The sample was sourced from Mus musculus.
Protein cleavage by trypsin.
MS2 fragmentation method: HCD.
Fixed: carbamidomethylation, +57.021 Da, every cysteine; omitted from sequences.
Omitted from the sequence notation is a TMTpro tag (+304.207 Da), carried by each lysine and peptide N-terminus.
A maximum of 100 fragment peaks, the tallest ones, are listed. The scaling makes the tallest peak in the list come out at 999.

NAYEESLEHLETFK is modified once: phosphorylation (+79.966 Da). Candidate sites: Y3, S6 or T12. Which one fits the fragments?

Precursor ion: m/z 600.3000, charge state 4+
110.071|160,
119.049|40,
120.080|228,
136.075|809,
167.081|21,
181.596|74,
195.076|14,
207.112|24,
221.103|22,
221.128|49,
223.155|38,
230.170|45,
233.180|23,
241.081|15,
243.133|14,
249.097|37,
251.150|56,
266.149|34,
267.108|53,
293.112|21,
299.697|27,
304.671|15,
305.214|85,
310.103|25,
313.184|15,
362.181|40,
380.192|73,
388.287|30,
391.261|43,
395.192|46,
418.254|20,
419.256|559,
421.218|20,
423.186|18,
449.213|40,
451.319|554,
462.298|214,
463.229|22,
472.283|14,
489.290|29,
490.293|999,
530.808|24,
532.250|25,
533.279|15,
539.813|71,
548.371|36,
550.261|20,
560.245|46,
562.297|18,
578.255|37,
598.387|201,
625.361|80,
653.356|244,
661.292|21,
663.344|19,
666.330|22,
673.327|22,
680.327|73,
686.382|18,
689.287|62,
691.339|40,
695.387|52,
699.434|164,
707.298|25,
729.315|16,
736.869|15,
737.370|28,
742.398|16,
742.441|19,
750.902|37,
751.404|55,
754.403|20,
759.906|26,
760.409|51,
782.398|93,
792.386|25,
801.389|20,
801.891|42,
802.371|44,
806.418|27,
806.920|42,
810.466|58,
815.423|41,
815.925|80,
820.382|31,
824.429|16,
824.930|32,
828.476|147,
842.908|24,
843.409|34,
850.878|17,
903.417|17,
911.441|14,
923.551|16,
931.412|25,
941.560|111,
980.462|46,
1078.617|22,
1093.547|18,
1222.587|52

The peptide is NAYEES(+79.97)LEHLETFK; the site is S6. What is seen for b3 at 653.356, b4 at 782.398 and b5 at 911.441 fits S6 and does not fit Y3. S6 accounts for y3 at 699.434, y4 at 828.476 and y5 at 941.560, which T12 cannot do.

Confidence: 99%
Interpreted peaks:
| m/z | ion |
|---|---|
| 490.293 | b2 |
| 136.075 | immonium Y |
| 419.256 | b1 |
| 451.319 | y1 |
| 653.356 | b3 |
| 120.080 | immonium F |
| 462.298 | a2 |
| 598.387 | y2 |
| 699.434 | y3 |
| 110.071 | immonium H |
| 828.476 | y4 |
| 941.560 | y5 |
| 782.398 | b4 |
| 305.214 | whole tag |
| 625.361 | a3 |
| 680.327 | b9-H3PO4 2+ |
| 380.192 | int(LEH) |
| 539.813 | y6 2+ |
| 810.466 | y4-H2O |
| 251.150 | int(HL) |
| 267.108 | int(EH) |
| 695.387 | y9-H3PO4 2+ |
| 1222.587 | b8-H3PO4 |
| 980.462 | b6-H3PO4 |
| 391.261 | a1 |
| 362.181 | int(LEH-H2O) |
| 223.155 | int(HL-CO) |
| 249.097 | int(EH-H2O) |
| 299.697 | y2 2+ |
| 759.906 | y10-H3PO4 2+ |
| 530.808 | y6-H2O 2+ |
| 1078.617 | y6 |
| 293.112 | int(YE) |
| 801.389 | b11-H3PO4 2+ |
| 754.403 | a4 |
| 1093.547 | b7-H3PO4 |
| 824.429 | y11-H3PO4 2+ |
| 923.551 | y5-H2O |
| 729.315 | b9 2+ |
| 736.869 | b10-H3PO4 2+ |
| 243.133 | int(LE) |
| 472.283 | b2-H2O |
| 911.441 | b5 |